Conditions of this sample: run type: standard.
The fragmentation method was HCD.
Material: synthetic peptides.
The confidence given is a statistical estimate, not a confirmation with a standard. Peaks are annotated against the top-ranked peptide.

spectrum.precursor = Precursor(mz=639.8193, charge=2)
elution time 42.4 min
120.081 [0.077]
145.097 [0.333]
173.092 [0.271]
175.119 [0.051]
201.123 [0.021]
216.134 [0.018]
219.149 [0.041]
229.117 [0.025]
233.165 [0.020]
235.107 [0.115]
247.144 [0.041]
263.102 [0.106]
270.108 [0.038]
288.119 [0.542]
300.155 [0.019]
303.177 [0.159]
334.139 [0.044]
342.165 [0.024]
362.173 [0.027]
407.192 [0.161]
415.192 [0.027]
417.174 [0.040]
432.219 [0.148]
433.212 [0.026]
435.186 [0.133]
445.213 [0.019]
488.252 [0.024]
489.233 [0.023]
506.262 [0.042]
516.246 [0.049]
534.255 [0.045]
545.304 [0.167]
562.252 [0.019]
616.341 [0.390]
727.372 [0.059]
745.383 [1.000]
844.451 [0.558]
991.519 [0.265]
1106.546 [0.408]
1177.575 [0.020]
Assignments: immonium F at 120.081, a2+ at 145.097, b2+ at 173.092, y1+ at 175.119, int VE-CO at 201.123, int FV-CO at 219.149, int VE at 229.117, int DF-CO at 235.107, int FV at 247.144, int DF at 263.102, b3-H2O+ at 270.108, b3+ at 288.119, int VEA at 300.155, y3+ at 303.177, int ADF at 334.139, int DFV at 362.173, a4+ at 407.192, y4-NH3+ at 415.192, b4-H2O+ at 417.174, y4+ at 432.219, b4+ at 435.186, a5+ at 506.262, b5-H2O+ at 516.246, b5+ at 534.255, y5+ at 545.304, y6+ at 616.341, y7-H2O+ at 727.372, y7+ at 745.383, y8+ at 844.451, y9+ at 991.519, y10+ at 1106.546, y11+ at 1177.575
First choice: TADFVEAIEGAR, firm, 99%
Modified residues: none | Formula: C55H87N15O20 | Calculated mass: 1277.6252 Da | Cleavages seen: 10 of 11 | Order taken from the database: G10-A11